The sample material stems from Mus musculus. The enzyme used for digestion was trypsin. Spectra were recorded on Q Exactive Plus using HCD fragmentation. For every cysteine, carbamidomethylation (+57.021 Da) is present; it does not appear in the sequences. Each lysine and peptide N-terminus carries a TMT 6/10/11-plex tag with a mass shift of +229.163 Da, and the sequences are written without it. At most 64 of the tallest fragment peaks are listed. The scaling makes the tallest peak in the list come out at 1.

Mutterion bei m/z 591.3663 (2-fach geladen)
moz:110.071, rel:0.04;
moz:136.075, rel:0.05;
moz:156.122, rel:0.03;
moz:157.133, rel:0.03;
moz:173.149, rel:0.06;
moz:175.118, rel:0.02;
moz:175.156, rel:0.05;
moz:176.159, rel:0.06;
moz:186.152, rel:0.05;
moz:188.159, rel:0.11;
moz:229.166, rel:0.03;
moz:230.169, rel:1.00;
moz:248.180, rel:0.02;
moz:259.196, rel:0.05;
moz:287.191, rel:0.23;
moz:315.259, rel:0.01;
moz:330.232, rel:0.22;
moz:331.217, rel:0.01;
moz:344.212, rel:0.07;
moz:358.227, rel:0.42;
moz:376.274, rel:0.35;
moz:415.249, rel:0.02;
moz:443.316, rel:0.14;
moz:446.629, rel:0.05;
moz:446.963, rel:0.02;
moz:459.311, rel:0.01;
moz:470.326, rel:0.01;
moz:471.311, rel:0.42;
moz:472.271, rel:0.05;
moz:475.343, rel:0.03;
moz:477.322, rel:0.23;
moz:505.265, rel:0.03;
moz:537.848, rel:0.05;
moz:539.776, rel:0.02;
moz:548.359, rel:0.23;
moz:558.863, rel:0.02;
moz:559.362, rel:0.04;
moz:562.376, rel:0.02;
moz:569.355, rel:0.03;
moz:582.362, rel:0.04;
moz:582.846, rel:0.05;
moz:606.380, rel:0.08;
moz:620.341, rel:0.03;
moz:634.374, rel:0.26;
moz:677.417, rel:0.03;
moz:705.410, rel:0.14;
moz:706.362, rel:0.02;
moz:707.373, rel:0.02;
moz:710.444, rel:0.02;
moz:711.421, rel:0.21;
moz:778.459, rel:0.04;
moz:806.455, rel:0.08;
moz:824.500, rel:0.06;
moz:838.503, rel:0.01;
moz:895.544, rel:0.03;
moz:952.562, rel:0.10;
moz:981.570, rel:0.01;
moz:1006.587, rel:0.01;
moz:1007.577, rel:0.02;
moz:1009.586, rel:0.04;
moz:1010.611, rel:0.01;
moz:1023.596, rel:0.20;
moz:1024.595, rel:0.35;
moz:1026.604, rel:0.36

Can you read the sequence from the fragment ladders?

The 2+ precursor at m/z 591.3663 corresponds to a neutral mass of 1180.718 Da.

y series, read from the C-terminus, beginning at water plus a proton (19.018):
y1 376.274: +357.256 = K(+229.16)
y2 477.322: +101.048 = T
y3 548.359: +71.037 = A
y4 711.421: +163.062 = Y
y5 824.500: +113.079 = L/I
y6 895.544: +71.044 = A
Taking the last y ion from MH+ leaves 286.18 = G with the terminal +229.16

Beginning at a proton (1.007), read the b ions from the N-terminus:
b1 287.191: +286.184 = G with the terminal +229.16
b2 358.227: +71.036 = A
b3 471.311: +113.084 = L/I
b4 634.374: +163.063 = Y
b5 705.410: +71.036 = A
b6 806.455: +101.045 = T
Beyond the last b ion, up to the whole peptide (MH+, less water): 357.26 = K(+229.16)

For the matched peptide, GALYATK, the calculated mass is 1180.722 Da. The ladders do not distinguish L from I.

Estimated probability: 0.99
Fragment matches: immonium Y (136.075) | tag ion (230.169) | a1 (259.196) | b1 (287.191) | a2 (330.232) | b2 (358.227) | y1 (376.274) | a3 (443.316) | y2-H2O (459.311) | b3 (471.311) | y2 (477.322) | y3 (548.359) | p-H2O++ (582.362) | a4 (606.380) | b4 (634.374) | a5 (677.417) | b5 (705.410) | y4 (711.421) | a6 (778.459) | b6 (806.455) | y5 (824.500) | y6 (895.544)